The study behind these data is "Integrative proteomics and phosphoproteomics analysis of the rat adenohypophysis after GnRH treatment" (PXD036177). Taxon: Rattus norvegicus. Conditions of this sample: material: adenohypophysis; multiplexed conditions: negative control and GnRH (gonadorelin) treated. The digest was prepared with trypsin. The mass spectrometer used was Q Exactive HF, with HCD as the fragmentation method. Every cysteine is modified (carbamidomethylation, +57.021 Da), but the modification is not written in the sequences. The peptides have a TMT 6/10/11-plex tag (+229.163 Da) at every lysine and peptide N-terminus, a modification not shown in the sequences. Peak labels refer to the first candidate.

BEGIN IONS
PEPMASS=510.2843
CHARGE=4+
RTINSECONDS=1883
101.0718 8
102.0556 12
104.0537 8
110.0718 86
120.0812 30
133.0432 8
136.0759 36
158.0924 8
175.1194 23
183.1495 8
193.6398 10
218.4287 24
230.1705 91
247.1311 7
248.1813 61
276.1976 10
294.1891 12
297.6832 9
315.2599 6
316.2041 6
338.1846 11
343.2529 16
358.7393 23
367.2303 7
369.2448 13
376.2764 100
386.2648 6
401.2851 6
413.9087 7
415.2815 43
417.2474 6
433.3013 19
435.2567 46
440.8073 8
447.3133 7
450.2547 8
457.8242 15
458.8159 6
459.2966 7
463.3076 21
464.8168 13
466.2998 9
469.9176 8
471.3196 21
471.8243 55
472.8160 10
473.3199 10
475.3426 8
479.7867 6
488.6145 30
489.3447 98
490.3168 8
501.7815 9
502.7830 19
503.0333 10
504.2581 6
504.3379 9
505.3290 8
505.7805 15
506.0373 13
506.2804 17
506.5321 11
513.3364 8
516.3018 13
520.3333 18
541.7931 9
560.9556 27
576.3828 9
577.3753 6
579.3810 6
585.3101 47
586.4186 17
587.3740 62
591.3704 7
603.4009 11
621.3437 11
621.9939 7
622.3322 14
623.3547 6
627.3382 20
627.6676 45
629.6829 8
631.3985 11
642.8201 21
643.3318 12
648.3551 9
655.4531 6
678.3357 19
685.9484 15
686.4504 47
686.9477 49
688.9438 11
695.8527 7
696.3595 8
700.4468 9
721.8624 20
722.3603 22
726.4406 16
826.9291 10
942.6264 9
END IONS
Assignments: no ion series assigned
Candidates, best first: not identified